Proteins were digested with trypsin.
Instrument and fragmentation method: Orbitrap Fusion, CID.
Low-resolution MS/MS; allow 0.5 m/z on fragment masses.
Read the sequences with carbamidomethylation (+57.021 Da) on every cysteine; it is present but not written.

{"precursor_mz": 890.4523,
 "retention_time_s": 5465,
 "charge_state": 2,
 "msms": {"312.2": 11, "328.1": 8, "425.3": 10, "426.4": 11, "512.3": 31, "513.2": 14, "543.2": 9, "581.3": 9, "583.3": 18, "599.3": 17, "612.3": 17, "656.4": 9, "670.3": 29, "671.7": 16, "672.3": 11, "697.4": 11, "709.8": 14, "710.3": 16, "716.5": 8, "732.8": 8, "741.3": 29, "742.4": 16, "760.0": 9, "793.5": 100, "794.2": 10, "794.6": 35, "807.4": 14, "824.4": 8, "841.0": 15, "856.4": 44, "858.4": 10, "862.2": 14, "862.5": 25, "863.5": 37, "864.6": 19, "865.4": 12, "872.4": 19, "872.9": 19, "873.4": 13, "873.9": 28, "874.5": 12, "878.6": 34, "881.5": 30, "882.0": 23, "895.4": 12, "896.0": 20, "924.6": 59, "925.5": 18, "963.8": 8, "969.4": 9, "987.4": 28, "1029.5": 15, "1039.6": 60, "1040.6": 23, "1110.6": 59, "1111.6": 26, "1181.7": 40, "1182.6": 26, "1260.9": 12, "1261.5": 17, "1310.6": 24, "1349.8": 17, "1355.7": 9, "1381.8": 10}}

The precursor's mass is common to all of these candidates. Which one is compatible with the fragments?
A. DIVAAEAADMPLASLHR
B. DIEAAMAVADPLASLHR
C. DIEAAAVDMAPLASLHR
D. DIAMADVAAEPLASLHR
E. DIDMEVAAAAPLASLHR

A, peptide DIVAAEAADMPLASLHR. Matched b and y ions: 18 for A, 8 for B, 10 for C, 11 for D and 8 for E.

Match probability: 99%
Peak annotations: y_2 = 312.2, b_3 = 328.1, y_3 = 425.3, y_4 = 512.3, y_4+i = 513.2, b_6-H2O = 581.3, y_5 = 583.3, b_6 = 599.3, b_7 = 670.3, b_8 = 741.3, b_8+i = 742.4, y_7 = 793.5, b_9 = 856.4, precursor-H2O²⁺ = 881.5, y_8 = 924.6, y_8+i = 925.5, b_10-H2O = 969.4, b_10 = 987.4, y_9 = 1039.6, y_9+i = 1040.6, y_10 = 1110.6, y_10+i = 1111.6, y_11 = 1181.7, y_11+i = 1182.6, y_12 = 1310.6, b_14 = 1355.7, y_13 = 1381.8